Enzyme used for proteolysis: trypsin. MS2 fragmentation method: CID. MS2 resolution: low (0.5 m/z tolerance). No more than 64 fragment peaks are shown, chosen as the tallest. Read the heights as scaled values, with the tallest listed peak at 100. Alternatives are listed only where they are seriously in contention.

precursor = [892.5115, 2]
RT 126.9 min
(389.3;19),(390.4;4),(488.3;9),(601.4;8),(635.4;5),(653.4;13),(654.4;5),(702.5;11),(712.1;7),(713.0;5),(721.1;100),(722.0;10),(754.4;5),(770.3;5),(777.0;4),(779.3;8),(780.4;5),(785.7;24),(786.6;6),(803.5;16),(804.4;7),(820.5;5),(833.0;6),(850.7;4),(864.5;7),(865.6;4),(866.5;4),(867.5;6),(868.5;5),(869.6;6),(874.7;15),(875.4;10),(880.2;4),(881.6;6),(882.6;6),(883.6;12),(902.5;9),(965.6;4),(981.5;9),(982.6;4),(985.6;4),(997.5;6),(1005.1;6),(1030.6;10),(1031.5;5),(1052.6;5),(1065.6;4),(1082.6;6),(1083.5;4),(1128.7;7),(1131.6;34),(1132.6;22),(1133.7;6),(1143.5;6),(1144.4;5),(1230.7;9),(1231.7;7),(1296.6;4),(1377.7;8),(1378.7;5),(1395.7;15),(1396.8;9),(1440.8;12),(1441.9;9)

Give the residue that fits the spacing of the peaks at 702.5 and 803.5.
The residue mass of threonine (T) is 101.0, which matches the gap of 101.0.

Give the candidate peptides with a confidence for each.
TLEPLVTQVTTLVNQK, very strong

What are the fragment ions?
389.3 [y3]; 390.4 [y3 isotope]; 488.3 [y4]; 601.4 [y5]; 635.4 [b6-H2O]; 653.4 [b6]; 654.4 [b6 isotope]; 702.5 [y6]; 721.1 [y13++]; 754.4 [b7]; 785.7 [y14++]; 803.5 [y7]; 804.4 [y7 isotope]; 864.5 [b8-H2O]; 865.6 [b8-H2O isotope]; 883.6 [prec-H2O++]; 902.5 [y8]; 981.5 [b9]; 982.6 [b9 isotope]; 1030.6 [y9]; 1031.5 [y9 isotope]; 1065.6 [b10-NH3]; 1082.6 [b10]; 1083.5 [b10 isotope]; 1131.6 [y10]; 1132.6 [y10 isotope]; 1230.7 [y11]; 1231.7 [y11 isotope]; 1377.7 [b13-H2O]; 1395.7 [b13]; 1396.8 [b13 isotope]; 1440.8 [y13]; 1441.9 [y13 isotope]